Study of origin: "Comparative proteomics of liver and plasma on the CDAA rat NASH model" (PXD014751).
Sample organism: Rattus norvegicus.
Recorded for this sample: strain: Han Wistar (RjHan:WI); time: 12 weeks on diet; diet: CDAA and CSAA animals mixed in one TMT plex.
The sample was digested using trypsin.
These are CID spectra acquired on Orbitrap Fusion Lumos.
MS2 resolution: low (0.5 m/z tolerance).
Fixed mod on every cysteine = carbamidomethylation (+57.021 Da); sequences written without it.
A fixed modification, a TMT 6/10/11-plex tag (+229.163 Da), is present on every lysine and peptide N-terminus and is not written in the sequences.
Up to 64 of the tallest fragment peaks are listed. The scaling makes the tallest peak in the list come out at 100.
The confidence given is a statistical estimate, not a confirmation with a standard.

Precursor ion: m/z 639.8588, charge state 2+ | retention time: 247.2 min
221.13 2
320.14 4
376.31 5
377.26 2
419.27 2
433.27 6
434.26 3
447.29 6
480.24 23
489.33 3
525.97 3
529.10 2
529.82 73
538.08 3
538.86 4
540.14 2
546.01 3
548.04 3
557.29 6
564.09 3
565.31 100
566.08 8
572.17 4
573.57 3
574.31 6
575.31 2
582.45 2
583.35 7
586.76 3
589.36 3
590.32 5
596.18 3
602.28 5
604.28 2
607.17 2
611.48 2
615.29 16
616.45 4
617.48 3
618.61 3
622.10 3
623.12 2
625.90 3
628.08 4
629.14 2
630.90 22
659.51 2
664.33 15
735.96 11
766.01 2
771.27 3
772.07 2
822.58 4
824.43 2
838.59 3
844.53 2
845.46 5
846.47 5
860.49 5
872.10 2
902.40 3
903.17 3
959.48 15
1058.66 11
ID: MFGVPVVVAM (near certain, 98%)
Elemental formula: C57[13C]4H100N11[15N]O13S2
Calculated monoisotopic mass: 1277.7079 Da
Precursor neutral mass: 1277.703 Da
Cleavage: one end was not made by the enzyme
Explained peaks:
221.13 → y2
320.14 → y3
419.27 → y4
480.24 → a2
565.31 → b3
615.29 → y6
616.45 → y6+i
630.90 → parent-H2O^2
664.33 → b4
860.49 → b6
959.48 → b7
1058.66 → b8